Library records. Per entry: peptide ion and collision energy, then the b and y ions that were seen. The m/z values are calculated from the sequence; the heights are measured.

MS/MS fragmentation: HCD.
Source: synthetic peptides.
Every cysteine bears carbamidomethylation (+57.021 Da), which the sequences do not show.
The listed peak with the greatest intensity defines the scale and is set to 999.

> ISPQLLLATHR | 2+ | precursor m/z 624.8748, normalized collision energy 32
175.12  132 y1
201.12  148 b2
298.18  10 b3
312.18  35 y2
413.23  91 y3
426.23  63 b4
476.29  32 y8(2+)
484.26  212 y4
524.82  999 y9(2+)
539.32  47 b5
568.33  147 y10(2+)
597.35  311 y5
652.40  24 b6
710.43  333 y6
823.51  387 y7
951.57  105 y8
1135.66  15 y10

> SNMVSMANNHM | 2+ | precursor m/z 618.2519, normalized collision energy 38
150.06  73 y1
202.08  999 b2
287.12  248 y2
333.12  188 b3
401.16  62 y3
515.20  50 y4
586.24  68 y5
717.28  44 y6
804.31  205 y7
903.38  72 y8

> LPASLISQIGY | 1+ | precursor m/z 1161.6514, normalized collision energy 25
182.08  3 y1
211.14  17 b2
239.10  9 y2
282.18  23 b3
352.19  38 y3
369.21  211 b4
480.25  37 y4
482.30  763 b5
567.28  48 y5
595.38  759 b6
680.36  74 y6
682.41  178 b7
793.45  76 y7
810.47  919 b8
880.48  30 y8
923.56  999 b9
951.51  9 y9
980.58  190 b10
1048.57  41 y10

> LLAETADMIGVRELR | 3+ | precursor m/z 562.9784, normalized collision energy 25
175.12  5 y1
227.18  158 b2
288.20  20 y2
298.21  28 b3
365.22  4 y6(2+)
417.25  1 y3
421.76  2 y7(2+)
427.26  9 b4
487.28  31 y8(2+)
528.30  2 b5
544.80  19 y9(2+)
580.32  50 y10(2+)
630.84  147 y11(2+)
695.36  163 y12(2+)
700.37  1 b13(2+)
730.88  999 y13(2+)
787.42  107 y14(2+)

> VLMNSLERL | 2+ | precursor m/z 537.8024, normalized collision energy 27
132.10  19 y1
213.16  489 b2
288.20  38 y2
344.20  32 b3
366.21  7 y6(2+)
417.25  68 y3
431.73  138 y7(2+)
458.24  15 b4
472.26  31 b8(2+)
488.27  68 y8(2+)
530.33  92 y4
545.28  13 b5
617.36  204 y5
658.36  5 b6
731.40  485 y6
787.40  2 b7
862.45  999 y7
943.50  9 b8
975.53  133 y8

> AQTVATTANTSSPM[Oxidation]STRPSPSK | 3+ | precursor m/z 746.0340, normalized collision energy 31
147.11  65 y1
200.10  730 b2
301.15  379 b3
331.20  101 y3
400.22  56 b4
471.26  28 b5
515.28  106 y5
552.28  163 y10(2+)
572.30  26 b6
595.80  56 y11(2+)
639.31  76 y12(2+)
671.38  33 y6
689.84  117 y13(2+)
746.86  564 y14(2+)
782.38  314 y15(2+)
832.90  320 y16(2+)
859.46  57 y8
883.42  542 y17(2+)
909.94  196 b18(2+)
918.94  999 y18(2+)
959.48  71 b10
968.48  397 y19(2+)
1001.98  27 b20(2+)
1019.00  639 y20(2+)
1103.55  291 y10
1190.58  141 y11
1277.62  147 y12
1378.66  68 y13
1492.71  49 y14
1563.74  24 y15